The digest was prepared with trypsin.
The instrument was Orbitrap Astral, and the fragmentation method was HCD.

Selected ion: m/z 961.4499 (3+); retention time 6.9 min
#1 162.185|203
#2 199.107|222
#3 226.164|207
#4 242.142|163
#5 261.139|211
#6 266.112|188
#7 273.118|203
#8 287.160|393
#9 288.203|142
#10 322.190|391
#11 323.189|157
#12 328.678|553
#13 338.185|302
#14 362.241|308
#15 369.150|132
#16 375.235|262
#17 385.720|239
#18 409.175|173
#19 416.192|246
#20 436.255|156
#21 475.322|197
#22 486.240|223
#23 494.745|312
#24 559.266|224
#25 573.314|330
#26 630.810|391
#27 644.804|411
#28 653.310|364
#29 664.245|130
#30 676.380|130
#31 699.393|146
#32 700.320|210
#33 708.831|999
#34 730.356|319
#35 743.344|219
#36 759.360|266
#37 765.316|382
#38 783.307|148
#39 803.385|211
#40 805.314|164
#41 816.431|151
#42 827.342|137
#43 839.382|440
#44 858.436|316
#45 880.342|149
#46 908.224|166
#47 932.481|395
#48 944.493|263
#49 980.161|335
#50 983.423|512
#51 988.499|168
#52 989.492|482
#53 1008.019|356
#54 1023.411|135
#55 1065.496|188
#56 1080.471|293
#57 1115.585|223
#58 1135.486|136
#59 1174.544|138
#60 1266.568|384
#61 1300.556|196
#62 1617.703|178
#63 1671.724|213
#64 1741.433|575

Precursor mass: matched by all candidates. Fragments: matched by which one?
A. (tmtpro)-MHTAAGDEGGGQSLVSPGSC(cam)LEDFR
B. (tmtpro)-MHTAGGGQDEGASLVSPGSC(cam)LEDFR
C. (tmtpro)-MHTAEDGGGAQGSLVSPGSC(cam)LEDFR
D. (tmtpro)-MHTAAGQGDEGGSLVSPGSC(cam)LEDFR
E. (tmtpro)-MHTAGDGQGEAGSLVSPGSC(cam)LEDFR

Choose A, (tmtpro)-MHTAAGDEGGGQSLVSPGSC(cam)LEDFR. In terms of matched b and y ions, the counts are 16 for A, 11 for B, 10 for C, 11 for D and 11 for E.

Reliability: 99%
Matched peaks: internal-GQS (273.118); b2++ (287.160); y2 (322.190); b3-H2O++ (328.678); b1 (436.255); b7++ (494.745); b8++ (559.266); b2 (573.314); b11++ (644.804); b12-NH3++ (700.320); b12++ (708.831); b13-H2O++ (743.344); b5 (816.431); y6 (839.382); b15++ (858.436); y8 (983.423); b7 (988.499); y9 (1080.471); b9 (1174.544); y11 (1266.568)